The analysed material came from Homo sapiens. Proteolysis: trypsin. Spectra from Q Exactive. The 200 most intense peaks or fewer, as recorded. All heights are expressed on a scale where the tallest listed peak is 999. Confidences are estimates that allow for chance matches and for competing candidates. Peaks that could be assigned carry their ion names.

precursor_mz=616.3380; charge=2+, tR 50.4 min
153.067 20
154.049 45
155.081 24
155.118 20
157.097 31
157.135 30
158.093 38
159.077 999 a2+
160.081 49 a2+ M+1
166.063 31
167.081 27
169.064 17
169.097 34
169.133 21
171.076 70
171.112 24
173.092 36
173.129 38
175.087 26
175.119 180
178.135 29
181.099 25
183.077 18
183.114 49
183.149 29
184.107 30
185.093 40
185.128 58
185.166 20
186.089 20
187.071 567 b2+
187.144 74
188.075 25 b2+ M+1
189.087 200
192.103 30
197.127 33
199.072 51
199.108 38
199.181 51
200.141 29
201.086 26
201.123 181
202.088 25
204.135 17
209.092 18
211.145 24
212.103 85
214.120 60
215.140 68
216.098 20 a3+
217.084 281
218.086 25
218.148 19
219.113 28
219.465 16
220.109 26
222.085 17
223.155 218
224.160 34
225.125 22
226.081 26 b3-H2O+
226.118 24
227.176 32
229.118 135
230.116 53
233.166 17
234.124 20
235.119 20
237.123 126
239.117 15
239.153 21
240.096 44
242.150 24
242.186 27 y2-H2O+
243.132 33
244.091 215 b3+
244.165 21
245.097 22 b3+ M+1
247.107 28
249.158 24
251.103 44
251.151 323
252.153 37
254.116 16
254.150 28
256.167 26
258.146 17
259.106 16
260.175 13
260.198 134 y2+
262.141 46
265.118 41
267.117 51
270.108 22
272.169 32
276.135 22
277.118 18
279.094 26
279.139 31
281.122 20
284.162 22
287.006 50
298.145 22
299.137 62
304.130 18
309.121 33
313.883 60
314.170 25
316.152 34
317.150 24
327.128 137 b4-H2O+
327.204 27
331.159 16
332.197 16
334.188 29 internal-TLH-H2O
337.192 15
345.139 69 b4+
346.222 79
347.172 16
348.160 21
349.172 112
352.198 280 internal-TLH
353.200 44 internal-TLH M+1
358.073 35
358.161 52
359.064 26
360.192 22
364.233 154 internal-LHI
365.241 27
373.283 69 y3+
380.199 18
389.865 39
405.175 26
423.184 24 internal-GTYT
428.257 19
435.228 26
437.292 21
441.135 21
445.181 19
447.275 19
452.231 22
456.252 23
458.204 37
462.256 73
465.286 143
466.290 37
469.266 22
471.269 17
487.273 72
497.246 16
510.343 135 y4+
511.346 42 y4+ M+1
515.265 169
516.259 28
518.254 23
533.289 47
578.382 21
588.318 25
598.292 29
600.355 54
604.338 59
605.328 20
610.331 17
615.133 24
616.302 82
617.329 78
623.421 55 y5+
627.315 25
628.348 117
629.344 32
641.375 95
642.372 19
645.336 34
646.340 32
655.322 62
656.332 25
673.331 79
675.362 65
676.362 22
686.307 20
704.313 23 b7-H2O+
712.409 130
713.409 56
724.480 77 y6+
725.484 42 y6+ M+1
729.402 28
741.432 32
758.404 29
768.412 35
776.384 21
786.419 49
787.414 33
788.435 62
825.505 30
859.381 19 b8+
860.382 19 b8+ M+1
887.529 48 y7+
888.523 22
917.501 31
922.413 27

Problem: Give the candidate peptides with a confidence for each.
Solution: DAGTYTLHIIK
How sure: 0.99

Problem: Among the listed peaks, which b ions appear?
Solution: b2, b3, b4 and b8.

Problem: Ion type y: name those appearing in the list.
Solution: y2, y3, y4, y5, y6 and y7.